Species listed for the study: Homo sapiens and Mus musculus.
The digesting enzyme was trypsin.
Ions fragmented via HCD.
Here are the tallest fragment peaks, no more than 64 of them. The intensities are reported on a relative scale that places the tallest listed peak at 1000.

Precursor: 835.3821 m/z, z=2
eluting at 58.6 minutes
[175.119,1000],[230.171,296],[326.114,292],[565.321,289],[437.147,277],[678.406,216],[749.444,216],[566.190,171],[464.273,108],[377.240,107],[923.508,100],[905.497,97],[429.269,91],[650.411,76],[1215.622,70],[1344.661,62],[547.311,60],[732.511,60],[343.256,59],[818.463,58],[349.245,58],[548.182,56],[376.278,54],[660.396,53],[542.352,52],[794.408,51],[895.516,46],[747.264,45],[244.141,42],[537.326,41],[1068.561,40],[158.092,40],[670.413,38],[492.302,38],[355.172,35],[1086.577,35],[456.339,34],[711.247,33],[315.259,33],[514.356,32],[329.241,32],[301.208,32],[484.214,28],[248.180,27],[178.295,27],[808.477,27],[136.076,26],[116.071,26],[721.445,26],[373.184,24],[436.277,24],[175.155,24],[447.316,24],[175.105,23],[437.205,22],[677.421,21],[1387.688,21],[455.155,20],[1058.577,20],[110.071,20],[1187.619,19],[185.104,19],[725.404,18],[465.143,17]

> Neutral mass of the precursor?
(m/z − 1.00728) × 2 = 1668.750 Da.

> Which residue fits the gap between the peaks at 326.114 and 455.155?
Gap 129.041: glutamate (E), residue mass 129.043.

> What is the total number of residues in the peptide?
The peptide has 12 residues.

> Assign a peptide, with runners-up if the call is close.
(+229.16)-FSTIASSYEEC(+47.98)R
Probability: 0.90
Not ruled out: none

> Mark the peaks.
{"136.08": "imm. Y", "158.09": "y(1)-NH3", "175.12": "y(1)", "230.17": "intact tag", "326.11": "y(2)", "349.25": "a(1)", "377.24": "b(1)", "436.28": "a(2)", "437.15": "y(3)-H2O", "455.16": "y(3)", "464.27": "b(2)", "537.33": "a(3)", "547.31": "b(3)-H2O", "565.32": "b(3)", "566.19": "y(4)-H2O", "650.41": "a(4)", "660.40": "b(4)-H2O", "678.41": "b(4)", "721.45": "a(5)", "747.26": "y(5)", "749.44": "b(5)", "818.46": "b(6)-H2O", "895.52": "a(7)", "905.50": "b(7)-H2O", "923.51": "b(7)", "1058.58": "a(8)", "1068.56": "b(8)-H2O", "1086.58": "b(8)", "1187.62": "a(9)", "1215.62": "b(9)", "1344.66": "b(10)"}

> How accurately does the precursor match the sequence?
Calculated m/z 835.3825 implies an error of -0.5 ppm.